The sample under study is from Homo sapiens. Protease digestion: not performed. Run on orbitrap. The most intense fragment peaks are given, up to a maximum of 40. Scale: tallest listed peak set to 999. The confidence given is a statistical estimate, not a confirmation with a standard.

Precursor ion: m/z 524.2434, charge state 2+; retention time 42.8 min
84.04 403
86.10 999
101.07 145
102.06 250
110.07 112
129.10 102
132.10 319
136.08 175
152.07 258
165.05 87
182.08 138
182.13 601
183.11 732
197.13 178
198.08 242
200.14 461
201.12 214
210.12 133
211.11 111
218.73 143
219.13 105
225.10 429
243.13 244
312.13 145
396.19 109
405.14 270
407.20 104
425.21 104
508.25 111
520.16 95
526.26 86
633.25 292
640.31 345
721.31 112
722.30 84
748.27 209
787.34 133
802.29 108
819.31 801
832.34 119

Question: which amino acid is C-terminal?
Leucine or isoleucine, written L/I.

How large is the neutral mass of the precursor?
A neutral mass of 1046.472 Da follows from (m/z − 1.00728) × 2.

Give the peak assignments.
immonium E-H2O 84.04
immonium L/I 86.10
immonium E 102.06
immonium H 110.07
y1 132.10
b2 225.10
y2-H2O 243.13
b3 312.13
b4-H2O 407.20
b4 425.21
b5-H2O 508.25
b5 526.26
b6 640.31
b7 787.34

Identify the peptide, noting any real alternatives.
SHSITNM(ox)EI
Match confidence: confident

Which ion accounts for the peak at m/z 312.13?
m/z 312.13 is labelled b3, which refers to the first 3 residues (SHS), charge 1+.

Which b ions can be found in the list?
b2, b3, b4, b5, b6 and b7.